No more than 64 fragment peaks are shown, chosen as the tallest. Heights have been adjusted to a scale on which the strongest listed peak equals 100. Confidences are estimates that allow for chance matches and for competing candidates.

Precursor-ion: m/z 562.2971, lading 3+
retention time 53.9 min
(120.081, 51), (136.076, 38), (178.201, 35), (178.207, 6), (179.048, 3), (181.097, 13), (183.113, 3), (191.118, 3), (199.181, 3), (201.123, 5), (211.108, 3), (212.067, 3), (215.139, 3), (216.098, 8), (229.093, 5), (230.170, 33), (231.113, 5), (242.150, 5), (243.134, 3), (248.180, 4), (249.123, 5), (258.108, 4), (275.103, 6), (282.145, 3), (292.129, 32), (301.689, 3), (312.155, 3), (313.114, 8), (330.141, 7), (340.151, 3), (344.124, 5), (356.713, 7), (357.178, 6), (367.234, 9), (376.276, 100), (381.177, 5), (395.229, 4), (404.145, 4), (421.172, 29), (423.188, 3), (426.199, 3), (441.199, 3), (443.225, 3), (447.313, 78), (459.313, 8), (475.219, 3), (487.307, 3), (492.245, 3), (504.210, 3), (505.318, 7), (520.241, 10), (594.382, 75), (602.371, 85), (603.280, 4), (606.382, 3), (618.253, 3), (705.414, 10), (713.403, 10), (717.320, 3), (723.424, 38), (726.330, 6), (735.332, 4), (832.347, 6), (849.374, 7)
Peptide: YQEVTNNLEFAK(tmt)
Confidence: 0.99
Alternative assignments: n/a
Molecular formula: C73[13C]4H118N17[15N]O24; Calculated monoisotopic mass: 1683.8671 Da; Error: +1.4 ppm; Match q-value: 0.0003; Taxon: Mus musculus; Observed mass: 1683.869 Da
Peak annotations:
376.276 y1
447.313 y2
594.382 y3
723.424 y4
292.129 b2
421.172 b3
520.241 b4
735.332 b6
849.374 b7
705.414 y4-H2O
275.103 b2-NH3
404.145 b3-NH3
603.280 b5-H2O
717.320 b6-H2O
832.347 b7-NH3
492.245 a4
183.113 internal VT-H2O
201.123 internal VT
215.139 internal LE-CO
216.098 internal TN
229.093 internal NN
243.134 internal LE
258.108 internal QE
330.141 internal TNN
357.178 internal QEV
443.225 internal TNNL
120.081 immonium F
136.076 immonium Y
230.170 intact tag

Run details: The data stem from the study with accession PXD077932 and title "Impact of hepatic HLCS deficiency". Source species: Mus musculus. Proteolytic enzyme: trypsin. MS2 spectra: HCD, acquired on Orbitrap Fusion Lumos.